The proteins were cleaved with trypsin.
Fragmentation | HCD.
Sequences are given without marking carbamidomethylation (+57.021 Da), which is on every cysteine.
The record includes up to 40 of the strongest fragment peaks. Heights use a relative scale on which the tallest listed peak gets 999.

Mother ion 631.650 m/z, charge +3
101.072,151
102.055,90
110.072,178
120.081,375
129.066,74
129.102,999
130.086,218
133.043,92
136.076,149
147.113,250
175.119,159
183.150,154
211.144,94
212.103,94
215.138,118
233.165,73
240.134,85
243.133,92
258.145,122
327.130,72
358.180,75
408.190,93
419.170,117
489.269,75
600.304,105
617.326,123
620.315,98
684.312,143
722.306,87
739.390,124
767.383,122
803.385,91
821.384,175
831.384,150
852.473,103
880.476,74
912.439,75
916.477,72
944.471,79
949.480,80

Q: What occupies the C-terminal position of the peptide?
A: K (lysine).

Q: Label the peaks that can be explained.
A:
mz,ion
147.113,y1 +K
408.190,y3 +CT
722.306,y6 +ENA
821.384,y7 +V
949.480,y8 +K
419.170,b3 +RDM[Oxidation]
684.312,b6 +PPA
831.384,b7 +F
944.471,b8 +I
129.102,y1-H2O
130.086,y1-NH3
620.315,b6-CH4SO
767.383,b7-CH4SO
803.385,a7
916.477,a8
102.055,E immonium
120.081,F immonium
133.043,C(cam) immonium

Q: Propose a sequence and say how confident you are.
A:
- RDM[Oxidation]PPAFIKVENACTK (very high, 99%)

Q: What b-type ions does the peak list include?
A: b3, b6, b7 and b8.

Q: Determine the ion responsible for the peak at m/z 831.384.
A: Peak m/z 831.384 -> b7: the first 7 residues (RDMPPAF), charge 1+.